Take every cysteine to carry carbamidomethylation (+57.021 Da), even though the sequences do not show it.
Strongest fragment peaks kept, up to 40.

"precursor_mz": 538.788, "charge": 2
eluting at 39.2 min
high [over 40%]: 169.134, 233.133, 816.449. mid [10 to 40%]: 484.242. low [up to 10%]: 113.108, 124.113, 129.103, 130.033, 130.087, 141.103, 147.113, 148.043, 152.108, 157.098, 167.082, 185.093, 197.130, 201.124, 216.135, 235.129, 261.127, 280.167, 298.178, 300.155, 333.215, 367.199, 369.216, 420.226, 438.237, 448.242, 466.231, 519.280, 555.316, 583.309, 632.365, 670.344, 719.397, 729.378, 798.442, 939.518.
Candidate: M[Oxidation]LPSLADVSK (99%)
Modified residues: oxidation on M1; Chemical formula: C46H81N11O16S; Monoisotopic mass: 1075.5583 Da; Intensity explained: 67%; Bonds covered: 7 of 9; Protein match: Glutamyl-tRNA(Gln) amidotransferase subunit A, mitochondrial (QRSL1, Q9H0R6); Species: Homo sapiens; Neutral mass: 1075.561 Da
Peak labels: 233.133 [a2]; 816.449 [y8]; 484.242 [int PSLAD]; 261.127 [b2]; 719.397 [y7]; 333.215 [y3]; 519.280 [y5]; 632.365 [y6]; 448.242 [y4]; 583.309 [int PSLADV]; 798.442 [y8-H2O]; 185.093 [int PS]; 167.082 [int PS-H2O]; 280.167 [int LPS-H2O]; 157.098 [int PS-CO]; 298.178 [int LPS]; 129.103 [y1-H2O]; 147.113 [y1]; 369.216 [int PSLA]; 300.155 [int LAD]; 216.135 [y2-H2O]; 130.087 [y1-NH3]; 197.130 [b2-CH4SO]; 201.124 [int SL]

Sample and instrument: The sample is from Homo sapiens. Fragmentation: HCD.